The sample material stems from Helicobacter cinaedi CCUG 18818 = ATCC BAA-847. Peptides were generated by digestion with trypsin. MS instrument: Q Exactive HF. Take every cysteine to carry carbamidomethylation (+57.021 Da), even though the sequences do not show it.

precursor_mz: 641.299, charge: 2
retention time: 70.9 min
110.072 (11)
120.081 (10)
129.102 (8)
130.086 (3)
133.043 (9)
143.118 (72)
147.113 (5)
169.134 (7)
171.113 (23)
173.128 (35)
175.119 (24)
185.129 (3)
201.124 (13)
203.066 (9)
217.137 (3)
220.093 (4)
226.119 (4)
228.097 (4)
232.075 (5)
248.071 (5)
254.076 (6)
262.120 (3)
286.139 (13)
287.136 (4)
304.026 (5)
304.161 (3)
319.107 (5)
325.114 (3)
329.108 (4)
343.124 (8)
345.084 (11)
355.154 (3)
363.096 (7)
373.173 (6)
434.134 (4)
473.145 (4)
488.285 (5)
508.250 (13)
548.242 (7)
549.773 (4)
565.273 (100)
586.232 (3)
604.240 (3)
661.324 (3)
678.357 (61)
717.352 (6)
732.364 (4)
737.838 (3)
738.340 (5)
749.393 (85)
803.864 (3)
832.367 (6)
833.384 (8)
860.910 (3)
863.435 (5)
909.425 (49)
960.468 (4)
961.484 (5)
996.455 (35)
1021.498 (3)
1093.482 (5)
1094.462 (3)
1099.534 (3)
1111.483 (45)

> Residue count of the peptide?
Peptide length = 12 residues.

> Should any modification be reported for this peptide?
No.

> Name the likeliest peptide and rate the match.
GIDSCAIGGFER
Probability correct: 99%
Other possibilities: nothing close

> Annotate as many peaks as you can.
120.081 -> imm F; 133.043 -> imm C(cam); 143.118 -> a2; 171.113 -> b2; 175.119 -> y1; 185.129 -> int(AI); 203.066 -> int(DS); 232.075 -> int(CA); 248.071 -> int(SC); 262.120 -> int(GGF); 286.139 -> b3; 287.136 -> y2-NH3; 304.161 -> y2; 319.107 -> int(SCA); 345.084 -> int(DSC-H2O); 363.096 -> int(DSC); 373.173 -> b4; 434.134 -> int(DSCA); 508.250 -> y4; 548.242 -> y5-NH3; 565.273 -> y5; 586.232 -> b6-H2O; 604.240 -> b6; 661.324 -> y6-NH3; 678.357 -> y6; 732.364 -> y7-NH3; 749.393 -> y7; 909.425 -> y8; 996.455 -> y9; 1093.482 -> y10-H2O; 1094.462 -> y10-NH3; 1111.483 -> y10

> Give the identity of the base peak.
The ion observed at m/z 565.273 is y5. It represents the last 5 residues (GGFER), charge 1+.